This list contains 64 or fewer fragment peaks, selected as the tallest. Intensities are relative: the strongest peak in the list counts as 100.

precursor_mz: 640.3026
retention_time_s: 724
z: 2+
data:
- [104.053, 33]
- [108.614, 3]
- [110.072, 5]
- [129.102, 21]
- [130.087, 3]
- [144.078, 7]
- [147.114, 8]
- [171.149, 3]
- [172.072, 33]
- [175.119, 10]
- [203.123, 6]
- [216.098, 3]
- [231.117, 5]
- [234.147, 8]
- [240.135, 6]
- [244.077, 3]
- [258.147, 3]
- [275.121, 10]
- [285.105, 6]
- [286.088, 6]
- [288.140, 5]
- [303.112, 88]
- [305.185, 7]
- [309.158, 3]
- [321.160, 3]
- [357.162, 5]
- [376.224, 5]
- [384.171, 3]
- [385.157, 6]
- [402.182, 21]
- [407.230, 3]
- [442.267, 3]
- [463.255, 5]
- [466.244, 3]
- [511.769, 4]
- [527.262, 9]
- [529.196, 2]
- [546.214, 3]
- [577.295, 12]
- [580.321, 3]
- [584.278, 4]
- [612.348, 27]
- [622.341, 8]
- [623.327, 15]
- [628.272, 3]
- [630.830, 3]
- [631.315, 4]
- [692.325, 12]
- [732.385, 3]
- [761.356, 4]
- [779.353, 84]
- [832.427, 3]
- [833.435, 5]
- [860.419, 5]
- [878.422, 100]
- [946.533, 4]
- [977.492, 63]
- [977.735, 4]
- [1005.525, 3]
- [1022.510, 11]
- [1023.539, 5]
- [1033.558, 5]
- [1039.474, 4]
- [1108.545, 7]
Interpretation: NGMVVSDNSAASK, very high, 99%
Modified residues: none
Chemical formula: C50H86N16O21S
Bond coverage: 11 of 12
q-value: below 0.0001
Organism: Cellulophaga lytica
Peak annotations: 104.05 imm. M, 129.10 y1-H2O, 130.09 y1-NH3, 144.08 a2, 147.11 y1, 172.07 b2, 203.12 internal MV-CO, 231.12 internal MV, 234.15 y2, 275.12 a3, 285.11 b3-H2O, 286.09 b3-NH3, 288.14 internal GMV, 303.11 b3, 305.19 y3, 376.22 y4, 384.17 b4-H2O, 385.16 b4-NH3, 402.18 b4, 463.26 y5, 577.30 y6, 692.33 y7, 761.36 y8-H2O, 779.35 y8, 860.42 y9-H2O, 878.42 y9, 977.49 y10, 1108.55 y11

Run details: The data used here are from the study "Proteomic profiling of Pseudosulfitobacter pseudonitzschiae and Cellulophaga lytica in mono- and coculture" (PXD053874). Species listed for the study: Cellulophaga lytica and Pseudosulfitobacter pseudonitzschiae. Experimental condition: material: cells from agar colonies; medium: RMAR agar (1.2% agar). Peptides were produced with trypsin as the protease. Acquisition: HCD on Orbitrap Exploris 480.